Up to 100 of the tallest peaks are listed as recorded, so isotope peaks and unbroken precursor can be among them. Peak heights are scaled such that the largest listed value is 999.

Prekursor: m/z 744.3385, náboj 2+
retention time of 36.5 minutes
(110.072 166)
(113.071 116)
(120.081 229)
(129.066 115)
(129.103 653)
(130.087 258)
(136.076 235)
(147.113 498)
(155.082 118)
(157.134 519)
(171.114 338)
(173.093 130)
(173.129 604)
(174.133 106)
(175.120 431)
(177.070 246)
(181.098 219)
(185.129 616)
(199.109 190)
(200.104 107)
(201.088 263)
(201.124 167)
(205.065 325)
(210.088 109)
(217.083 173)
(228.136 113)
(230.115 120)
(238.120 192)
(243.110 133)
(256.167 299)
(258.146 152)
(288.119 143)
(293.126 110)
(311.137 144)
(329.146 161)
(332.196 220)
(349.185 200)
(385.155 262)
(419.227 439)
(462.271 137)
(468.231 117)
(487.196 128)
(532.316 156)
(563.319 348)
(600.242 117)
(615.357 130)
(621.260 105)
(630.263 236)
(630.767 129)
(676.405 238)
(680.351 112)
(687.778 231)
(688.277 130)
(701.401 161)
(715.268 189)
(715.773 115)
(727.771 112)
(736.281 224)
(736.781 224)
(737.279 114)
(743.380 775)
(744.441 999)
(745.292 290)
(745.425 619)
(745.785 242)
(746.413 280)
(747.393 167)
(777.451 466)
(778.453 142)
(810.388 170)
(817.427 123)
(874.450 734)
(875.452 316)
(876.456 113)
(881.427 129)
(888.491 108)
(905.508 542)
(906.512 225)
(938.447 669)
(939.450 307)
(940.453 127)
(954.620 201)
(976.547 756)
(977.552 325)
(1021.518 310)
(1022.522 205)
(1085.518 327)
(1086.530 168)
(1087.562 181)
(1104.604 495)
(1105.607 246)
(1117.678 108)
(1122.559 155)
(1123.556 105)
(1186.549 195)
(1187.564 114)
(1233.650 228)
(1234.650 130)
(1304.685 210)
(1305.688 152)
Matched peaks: {"147.113": "y1", "332.196": "y3", "419.227": "y4", "532.316": "y5", "810.388": "y7", "881.427": "y8", "938.447": "y9", "1085.518": "y10", "205.065": "b2", "129.103": "y1-H2O", "130.087": "y1-NH3", "258.146": "y2-NH3", "817.427": "y8-CH4SO", "874.450": "y9-CH4SO", "1021.518": "y10-CH4SO", "1122.559": "y11-CH4SO", "238.120": "b3-CH4SO", "385.155": "b4-H2O", "177.070": "a2", "120.081": "immonium F", "875.452": "y9-CH4SO M+1", "876.456": "y9-CH4SO M+2", "939.450": "y9 M+1", "940.453": "y9 M+2", "1022.522": "y10-CH4SO M+1", "1086.530": "y10 M+1", "1123.556": "y11-CH4SO M+1"}
Suggested sequence: M[Oxidation]GPTFGAMM[Oxidation]ISGQK (55%); M[Oxidation]GPTFGAM[Oxidation]MISGQK (40%)
The fragments leave the site open.
Neutral mass: 1486.662 Da
Apparently also in the isolation window: ALAEQAQTLTLSSR (2+), giving y1 175.120, b2 185.129, b3 256.167, y3 349.185, y4 462.271, y5 563.319, y6 676.405, y7 777.451, y8 905.508, y9 976.547, y10 1104.604, y11 1233.650, y12 1304.685

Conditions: Cleaved with trypsin. Ion dissociation was performed by HCD.